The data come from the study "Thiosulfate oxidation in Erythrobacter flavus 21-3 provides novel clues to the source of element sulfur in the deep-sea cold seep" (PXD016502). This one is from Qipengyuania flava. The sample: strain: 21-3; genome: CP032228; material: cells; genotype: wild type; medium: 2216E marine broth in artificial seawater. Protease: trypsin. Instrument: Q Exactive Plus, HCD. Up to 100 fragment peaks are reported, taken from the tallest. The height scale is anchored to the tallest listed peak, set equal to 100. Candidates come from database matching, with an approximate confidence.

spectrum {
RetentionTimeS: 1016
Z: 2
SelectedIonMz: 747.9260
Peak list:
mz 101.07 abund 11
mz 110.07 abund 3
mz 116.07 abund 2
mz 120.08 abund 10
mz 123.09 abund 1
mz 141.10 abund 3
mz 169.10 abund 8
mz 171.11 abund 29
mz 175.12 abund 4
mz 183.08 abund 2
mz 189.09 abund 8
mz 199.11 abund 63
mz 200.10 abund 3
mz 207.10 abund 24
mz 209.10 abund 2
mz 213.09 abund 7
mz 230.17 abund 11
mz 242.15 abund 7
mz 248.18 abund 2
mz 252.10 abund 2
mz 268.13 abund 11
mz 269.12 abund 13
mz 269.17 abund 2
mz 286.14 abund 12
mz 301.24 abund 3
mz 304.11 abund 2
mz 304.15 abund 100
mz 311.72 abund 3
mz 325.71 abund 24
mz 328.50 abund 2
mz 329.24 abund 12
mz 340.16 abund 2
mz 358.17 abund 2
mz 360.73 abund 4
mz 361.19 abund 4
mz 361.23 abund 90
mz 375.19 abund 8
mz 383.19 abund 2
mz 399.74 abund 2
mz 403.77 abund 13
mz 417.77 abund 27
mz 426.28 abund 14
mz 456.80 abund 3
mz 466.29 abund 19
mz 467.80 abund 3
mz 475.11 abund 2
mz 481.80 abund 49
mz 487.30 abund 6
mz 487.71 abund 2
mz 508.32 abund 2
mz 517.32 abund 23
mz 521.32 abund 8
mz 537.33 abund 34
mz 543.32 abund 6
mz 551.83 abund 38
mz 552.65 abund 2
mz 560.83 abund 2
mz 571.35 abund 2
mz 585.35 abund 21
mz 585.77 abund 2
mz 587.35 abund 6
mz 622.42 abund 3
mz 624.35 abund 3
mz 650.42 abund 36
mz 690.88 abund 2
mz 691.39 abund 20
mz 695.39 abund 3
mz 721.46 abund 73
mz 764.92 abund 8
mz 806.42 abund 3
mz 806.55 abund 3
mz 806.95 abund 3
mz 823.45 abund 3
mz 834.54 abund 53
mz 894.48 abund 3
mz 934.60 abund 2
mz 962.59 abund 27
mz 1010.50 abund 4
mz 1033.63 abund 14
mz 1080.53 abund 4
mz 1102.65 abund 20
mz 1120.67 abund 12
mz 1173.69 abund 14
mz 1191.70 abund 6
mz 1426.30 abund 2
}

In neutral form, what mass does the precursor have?
The value is 1493.837 Da, the product of (m/z − 1.00728) and 2.

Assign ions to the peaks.
* 101.07 = imm. Q
* 110.07 = imm. H
* 141.10 = int(AP-CO)
* 169.10 = int(AP)
* 171.11 = int(PT-CO)
* 189.09 = y2-H2O
* 199.11 = int(PT)
* 200.10 = int(QA)
* 207.10 = y2
* 209.10 = int(HA)
* 230.17 = tag ion
* 242.15 = int(IQ)
* 286.14 = y3-H2O
* 301.24 = a1
* 304.15 = y3
* 329.24 = b1
* 358.17 = int(QASA)
* 375.19 = y4
* 417.77 = b6^2
* 466.29 = b2
* 481.80 = b7^2
* 508.32 = b8-H2O^2
* 517.32 = b8^2
* 537.33 = b3
* 551.83 = b9-H2O^2
* 560.83 = b9^2
* 587.35 = b10-H2O^2
* 622.42 = a4
* 650.42 = b4
* 721.46 = b5
* 834.54 = b6
* 934.60 = a7
* 962.59 = b7
* 1033.63 = b8
* 1102.65 = b9-H2O
* 1120.67 = b9
* 1173.69 = b10-H2O
* 1191.70 = b10

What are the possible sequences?
(tmt)-VHALAIQASAPTS, 99%

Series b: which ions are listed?
b1, b2, b3, b4, b5, b6, b7, b8, b9 and b10.

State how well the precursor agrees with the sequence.
Using the theoretical m/z of 747.9275, one obtains an error of -2.0 ppm.